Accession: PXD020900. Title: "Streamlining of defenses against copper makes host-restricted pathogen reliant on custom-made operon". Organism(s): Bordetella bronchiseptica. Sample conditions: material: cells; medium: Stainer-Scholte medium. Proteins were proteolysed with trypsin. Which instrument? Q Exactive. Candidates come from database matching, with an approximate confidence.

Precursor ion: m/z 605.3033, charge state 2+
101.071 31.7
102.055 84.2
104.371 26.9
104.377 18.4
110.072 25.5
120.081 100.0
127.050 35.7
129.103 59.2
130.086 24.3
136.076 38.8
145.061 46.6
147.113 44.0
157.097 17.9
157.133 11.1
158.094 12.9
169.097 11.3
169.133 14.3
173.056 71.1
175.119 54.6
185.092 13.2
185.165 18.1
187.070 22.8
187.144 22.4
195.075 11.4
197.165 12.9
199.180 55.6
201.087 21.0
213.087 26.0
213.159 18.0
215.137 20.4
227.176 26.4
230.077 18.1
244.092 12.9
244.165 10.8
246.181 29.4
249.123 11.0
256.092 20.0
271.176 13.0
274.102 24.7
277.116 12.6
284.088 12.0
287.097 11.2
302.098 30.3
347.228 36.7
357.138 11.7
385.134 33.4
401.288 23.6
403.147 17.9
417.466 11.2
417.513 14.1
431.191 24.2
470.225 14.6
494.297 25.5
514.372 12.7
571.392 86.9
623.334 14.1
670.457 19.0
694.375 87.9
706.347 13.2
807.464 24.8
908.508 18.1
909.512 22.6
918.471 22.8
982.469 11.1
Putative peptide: N(deam)GETIAEFTVK (prob. 98%)
Mods: deamidation on N1
Monoisotopic mass: 1208.5925 Da
Precursor mass error: -0.4 ppm
Intensity explained: 45%
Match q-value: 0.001
Source protein: Aconitate hydratase B (acnB, A0A0H3LKS2)
Organism: Bordetella bronchiseptica
Assignments:
Imm-F: 120.081
y6: 694.375
Imm-E: 102.055
b2: 173.056
y1-H2O: 129.103
a2: 145.061
y1: 147.113
y3: 347.228
b4-H2O: 385.134
b3: 302.098
y2: 246.181
y4: 494.297
y7: 807.464
a3: 274.102
y1-NH3: 130.086
y8: 908.508
b4: 403.147
y5: 623.334
b3-H2O: 284.088